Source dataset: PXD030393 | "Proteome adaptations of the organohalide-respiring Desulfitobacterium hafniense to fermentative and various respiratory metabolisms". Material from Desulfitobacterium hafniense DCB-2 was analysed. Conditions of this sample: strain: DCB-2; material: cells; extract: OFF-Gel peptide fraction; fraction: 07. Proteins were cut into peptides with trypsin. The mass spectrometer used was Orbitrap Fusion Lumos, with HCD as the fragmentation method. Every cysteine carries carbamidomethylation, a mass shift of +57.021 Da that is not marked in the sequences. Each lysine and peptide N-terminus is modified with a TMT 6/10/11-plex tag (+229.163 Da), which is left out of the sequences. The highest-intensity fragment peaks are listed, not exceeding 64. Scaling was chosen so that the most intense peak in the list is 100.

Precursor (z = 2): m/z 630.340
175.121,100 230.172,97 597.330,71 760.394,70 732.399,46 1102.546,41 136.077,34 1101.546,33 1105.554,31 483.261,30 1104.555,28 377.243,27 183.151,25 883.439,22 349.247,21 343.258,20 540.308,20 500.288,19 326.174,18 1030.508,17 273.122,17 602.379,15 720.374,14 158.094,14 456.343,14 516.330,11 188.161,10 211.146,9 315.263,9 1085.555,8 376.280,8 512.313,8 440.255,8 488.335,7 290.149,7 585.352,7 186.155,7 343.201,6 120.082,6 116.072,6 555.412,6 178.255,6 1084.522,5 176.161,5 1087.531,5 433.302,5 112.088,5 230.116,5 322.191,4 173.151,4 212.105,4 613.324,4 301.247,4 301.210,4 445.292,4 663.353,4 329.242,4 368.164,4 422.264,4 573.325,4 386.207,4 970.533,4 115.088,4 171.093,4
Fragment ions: 175.121 y(1), 290.149 y(2), 500.288 y(4), 663.353 y(5), 720.374 y(6), 883.439 y(7), 377.243 b(1), 540.308 b(2), 597.330 b(3), 760.394 b(4), 970.533 b(6), 1085.555 b(7), 158.094 y(1)-NH3, 273.122 y(2)-NH3, 386.207 y(3)-NH3, 483.261 y(4)-NH3, 349.247 a(1), 512.313 a(2), 732.399 a(4), 183.151 internal-PI-CO, 211.146 internal-PI, 326.174 internal-PID, 112.088 R-NH3 immonium, 120.082 F immonium, 136.077 Y immonium, 230.172 cleaved tag
Best candidate: FYGYPIDR (secure, 99%)
Elemental formula: C58[13C]4H87N12[15N]O15 | Theoretical neutral mass: 1258.6549 Da | Explained intensity: 66% | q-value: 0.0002 | From protein: Polyprenyl synthetase (Dhaf_3361, B8G2M9) | Protein's organism: Desulfitobacterium hafniense | Measured neutral mass: 1258.665 Da